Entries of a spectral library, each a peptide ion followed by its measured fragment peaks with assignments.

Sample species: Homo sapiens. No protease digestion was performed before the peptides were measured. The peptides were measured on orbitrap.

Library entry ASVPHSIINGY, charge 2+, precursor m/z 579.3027
#1 136.076 = 100 [imm Y]
#2 86.097 = 58 [imm L/I]
#3 182.081 = 56 [y1]
#4 239.103 = 45 [y2]
#5 165.055 = 28
#6 120.081 = 20
#7 235.120 = 19 [int. PH]
#8 883.440 = 19 [y8-17]
#9 674.364 = 17 [b7-18]
#10 129.103 = 17
#11 84.082 = 14
#12 193.097 = 13
#13 110.072 = 12 [imm H]
#14 833.439 = 11
#15 121.065 = 10
#16 548.318 = 10 [int. PHSII]
#17 570.764 = 10
#18 318.108 = 10
#19 87.056 = 9 [imm N]
#20 240.134 = 9 [b3-18]
#21 159.077 = 9 [b2]
#22 435.234 = 8 [int. PHSI]
#23 336.119 = 8 [y3-17]
#24 290.113 = 8
#25 104.053 = 7
#26 172.071 = 7 [int. NG]
#27 249.124 = 7
#28 84.044 = 6
#29 322.151 = 6 [int. PHS]
#30 131.081 = 6 [a2]
#31 102.055 = 6
#32 159.113 = 6
#33 154.073 = 6
#34 119.050 = 6
#35 900.462 = 6 [y8]
#36 201.124 = 6 [int. SI]
#37 219.080 = 6
#38 88.040 = 5
#39 489.240 = 5
#40 416.218 = 5
#41 219.215 = 5
#42 101.071 = 5
#43 662.369 = 4
#44 561.273 = 4 [b6-18]
#45 805.450 = 4 [b8]
#46 692.370 = 4 [b7]
#47 335.134 = 4 [y3-18]
#48 221.129 = 4
#49 498.240 = 3
#50 635.271 = 3
#51 369.139 = 3
#52 293.114 = 3
#53 91.055 = 3
#54 473.117 = 3
#55 253.165 = 3
#56 369.258 = 3
#57 334.103 = 3
#58 664.374 = 3 [a7]
#59 127.050 = 3
#60 719.381 = 3
#61 1041.425 = 3
#62 138.091 = 3
#63 191.084 = 3
#64 126.079 = 3
Match confidence: 0.99